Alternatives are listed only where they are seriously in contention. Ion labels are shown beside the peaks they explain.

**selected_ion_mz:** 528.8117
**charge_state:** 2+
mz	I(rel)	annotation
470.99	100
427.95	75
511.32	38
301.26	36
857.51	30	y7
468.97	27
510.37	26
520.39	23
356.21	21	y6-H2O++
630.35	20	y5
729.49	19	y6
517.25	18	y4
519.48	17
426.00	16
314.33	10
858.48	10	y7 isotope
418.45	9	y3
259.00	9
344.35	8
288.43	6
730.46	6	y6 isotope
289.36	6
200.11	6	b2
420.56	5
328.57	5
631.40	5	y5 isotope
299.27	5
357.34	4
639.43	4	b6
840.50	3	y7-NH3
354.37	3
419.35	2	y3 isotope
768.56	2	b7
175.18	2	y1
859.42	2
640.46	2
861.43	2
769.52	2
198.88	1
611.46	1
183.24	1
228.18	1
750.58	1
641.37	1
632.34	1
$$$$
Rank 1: AKQVLVENR (prob. 99%)
Modified residues: none
Precursor mass error: +0.1 ppm
Explained intensity: 27%
Backbone bonds with an ion: 7 of 8
Taxon: Synechocystis sp.

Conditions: Organism of origin: Synechocystis sp. PCC 6803. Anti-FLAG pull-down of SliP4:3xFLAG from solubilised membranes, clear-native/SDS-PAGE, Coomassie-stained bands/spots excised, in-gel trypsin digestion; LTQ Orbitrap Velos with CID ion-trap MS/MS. The proteins were cleaved with trypsin. MS/MS acquired on LTQ Orbitrap Velos. Low-resolution MS/MS; allow 0.5 m/z on fragment masses.